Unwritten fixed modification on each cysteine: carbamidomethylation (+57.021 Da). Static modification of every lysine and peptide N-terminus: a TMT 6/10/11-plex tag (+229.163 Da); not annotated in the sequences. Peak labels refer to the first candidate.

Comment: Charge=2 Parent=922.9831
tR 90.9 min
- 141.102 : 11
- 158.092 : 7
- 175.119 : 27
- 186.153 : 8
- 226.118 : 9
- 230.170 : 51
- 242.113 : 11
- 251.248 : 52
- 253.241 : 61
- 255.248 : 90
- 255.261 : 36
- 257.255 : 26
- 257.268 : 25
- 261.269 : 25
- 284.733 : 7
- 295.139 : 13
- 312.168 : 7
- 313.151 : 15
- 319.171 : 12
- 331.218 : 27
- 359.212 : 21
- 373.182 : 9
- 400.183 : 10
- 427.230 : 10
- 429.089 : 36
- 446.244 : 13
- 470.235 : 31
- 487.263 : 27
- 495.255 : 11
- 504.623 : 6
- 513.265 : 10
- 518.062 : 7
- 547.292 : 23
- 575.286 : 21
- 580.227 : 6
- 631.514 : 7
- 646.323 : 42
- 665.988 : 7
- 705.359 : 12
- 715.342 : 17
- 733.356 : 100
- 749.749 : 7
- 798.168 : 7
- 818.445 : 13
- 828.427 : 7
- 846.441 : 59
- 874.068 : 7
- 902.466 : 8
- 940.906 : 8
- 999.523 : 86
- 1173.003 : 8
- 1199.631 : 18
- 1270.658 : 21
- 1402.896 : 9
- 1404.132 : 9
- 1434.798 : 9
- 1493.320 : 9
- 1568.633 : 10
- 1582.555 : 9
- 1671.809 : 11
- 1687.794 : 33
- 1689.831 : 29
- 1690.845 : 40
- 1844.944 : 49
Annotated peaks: 175.12 [y1 +R], 319.17 [y3 +GS], 487.26 [y5 +PA], 902.47 [y10], 999.52 [y11 +P], 1199.63 [y13 +SI], 359.21 [b1 +E], 446.24 [b2 +S], 575.29 [b3 +E], 646.32 [b4 +A], 733.36 [b5 +S], 846.44 [b6 +I], 158.09 [y1-NH3], 373.18 [y4-NH3], 470.24 [y5-NH3], 715.34 [b5-H2O], 828.43 [b6-H2O], 331.22 [a1], 547.29 [a3], 705.36 [a5], 818.45 [a6], 1844.94 [precursor], 226.12 [int(PAG)], 242.11 [int(PGS)], 313.15 [int(PGSA)], 400.18 [int(PGSAS)], 513.27 [int(PGSASL)], 230.17 [whole tag]
Putative peptide: ESEASIPGSASLPAGSR
ID confidence: 99%
Modified residues: only the fixed ones
Calculated mass: 1843.9479 Da
Precursor mass error: +2.1 ppm
Matched intensity: 52%
Bond coverage: 10 of 16
Taxon: Cyprinodon variegatus
Measured neutral mass: 1843.952 Da
Order taken from the database: G8-L12, P13-A14, G15-S16

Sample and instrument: The biological source of the sample is Cyprinodon variegatus. Sample details: run type: fraction series; material: liver; sex: male; TMT mix: 5 ethinyl estradiol 100 ng/L pools and 5 solvent control (DMSO) pools; time: 7 days exposure. Proteins were proteolysed with trypsin. Run on LTQ Orbitrap Elite.